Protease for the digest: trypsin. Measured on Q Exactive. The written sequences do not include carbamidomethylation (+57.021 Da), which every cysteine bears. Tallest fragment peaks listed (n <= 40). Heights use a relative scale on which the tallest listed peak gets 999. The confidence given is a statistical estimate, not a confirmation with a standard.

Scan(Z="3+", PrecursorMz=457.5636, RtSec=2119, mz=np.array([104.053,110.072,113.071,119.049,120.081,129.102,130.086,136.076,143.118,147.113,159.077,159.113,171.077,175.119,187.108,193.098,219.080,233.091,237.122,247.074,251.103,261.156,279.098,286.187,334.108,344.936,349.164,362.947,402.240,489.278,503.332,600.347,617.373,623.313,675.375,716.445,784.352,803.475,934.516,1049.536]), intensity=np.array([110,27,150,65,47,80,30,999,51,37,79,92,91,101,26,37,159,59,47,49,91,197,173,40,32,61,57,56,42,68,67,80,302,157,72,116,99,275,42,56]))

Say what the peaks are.
147.113 y1 | 503.332 y4 | 617.373 y5 | 716.445 y6 | 803.475 y7 | 402.240 y7++ | 934.516 y8 | 1049.536 y9 | 159.077 b2 | 129.102 y1-H2O | 130.086 y1-NH3 | 286.187 y2-NH3 | 600.347 y5-NH3 | 159.113 SV-CO internal | 187.108 SV internal | 219.080 MS internal | 247.074 DM internal | 251.103 YD-CO internal | 279.098 YD internal | 334.108 DMS internal | 104.053 imm M | 136.076 imm Y

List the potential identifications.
{"GTYDMSVNSLRK": "99%"}

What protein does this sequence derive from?
Putative cysteine desulfurase family protein (TPHV1_150046, A0A0B7GRC4, Treponema phagedenis), residues 41 to 52; number of other genes with the same peptide: 1.